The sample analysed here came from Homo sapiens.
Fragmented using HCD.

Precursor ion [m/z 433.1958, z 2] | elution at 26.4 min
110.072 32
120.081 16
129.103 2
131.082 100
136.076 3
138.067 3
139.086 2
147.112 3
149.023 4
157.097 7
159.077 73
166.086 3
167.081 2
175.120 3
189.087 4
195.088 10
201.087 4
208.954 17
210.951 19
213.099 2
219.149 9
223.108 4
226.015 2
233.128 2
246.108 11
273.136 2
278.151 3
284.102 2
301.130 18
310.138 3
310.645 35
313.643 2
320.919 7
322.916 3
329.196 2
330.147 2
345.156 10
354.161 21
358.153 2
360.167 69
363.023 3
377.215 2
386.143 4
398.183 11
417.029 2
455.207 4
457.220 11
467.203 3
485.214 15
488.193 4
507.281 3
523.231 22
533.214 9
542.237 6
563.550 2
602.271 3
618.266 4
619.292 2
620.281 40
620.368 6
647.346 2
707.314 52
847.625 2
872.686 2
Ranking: {"SASPYHGF": "99%"}
Modifications: none
Molecular formula: C40H52N10O12
Precursor error: +0.5 ppm
Explained intensity: 75%
Bond coverage: 6 of 7
Organism: Homo sapiens
Order taken from the database: S1-A2
Peak assignments: 131.082 -> a2, 159.077 -> b2, 360.167 -> y3, 707.314 -> y6, 620.281 -> y5, 310.645 -> y5++, 110.072 -> immonium H, 523.231 -> y4, 354.161 -> y6++, 301.130 -> YH internal, 120.081 -> immonium F, 485.214 -> SPYH internal, 246.108 -> b3, 398.183 -> PYH internal, 195.088 -> HG internal, 345.156 -> y6-H2O++, 223.108 -> y2, 455.207 -> PYHG internal, 136.076 -> immonium Y, 166.086 -> y1, 358.153 -> YHG internal, 273.136 -> YH-CO internal